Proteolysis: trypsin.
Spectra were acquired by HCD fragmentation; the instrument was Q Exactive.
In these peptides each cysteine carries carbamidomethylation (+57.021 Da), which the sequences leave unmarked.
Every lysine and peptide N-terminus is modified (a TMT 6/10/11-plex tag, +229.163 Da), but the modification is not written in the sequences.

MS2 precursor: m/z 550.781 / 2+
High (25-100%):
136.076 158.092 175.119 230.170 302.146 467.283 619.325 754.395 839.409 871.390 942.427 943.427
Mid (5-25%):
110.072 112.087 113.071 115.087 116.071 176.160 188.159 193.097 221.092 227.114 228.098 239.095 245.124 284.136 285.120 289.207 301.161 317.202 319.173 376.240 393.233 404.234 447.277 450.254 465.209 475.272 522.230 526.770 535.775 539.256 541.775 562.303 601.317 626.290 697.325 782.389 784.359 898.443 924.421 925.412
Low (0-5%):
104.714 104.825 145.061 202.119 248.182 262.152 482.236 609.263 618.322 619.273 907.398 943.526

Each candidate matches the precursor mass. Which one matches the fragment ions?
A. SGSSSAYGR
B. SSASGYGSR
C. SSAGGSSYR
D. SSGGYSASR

The peptide is SSASGYGSR (B). Totals of matched b and y ions: 3 for A, 15 for B, 7 for C and 7 for D.

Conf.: high, 99%
Assignments: 112.09 is immonium R-17, 136.08 is immonium Y, 145.06 is internal SG, 158.09 is y1-17, 175.12 is y1, 193.10 is internal GY-28, 221.09 is internal GY, 230.17 is intact tag, 245.12 is y2-17, 262.15 is y2, 289.21 is a1, 301.16 is y3-18, 302.15 is y3-17, 317.20 is b1, 319.17 is y3, 376.24 is a2, 404.23 is b2, 447.28 is a3, 465.21 is y4-17, 475.27 is b3, 482.24 is y4, 522.23 is y5-17, 539.26 is y5, 541.78 is precursor-18^2, 562.30 is b4, 601.32 is b5-18, 609.26 is y6-17, 619.33 is b5, 626.29 is y6, 697.33 is y7, 754.40 is a6, 782.39 is b6, 784.36 is y8, 839.41 is b7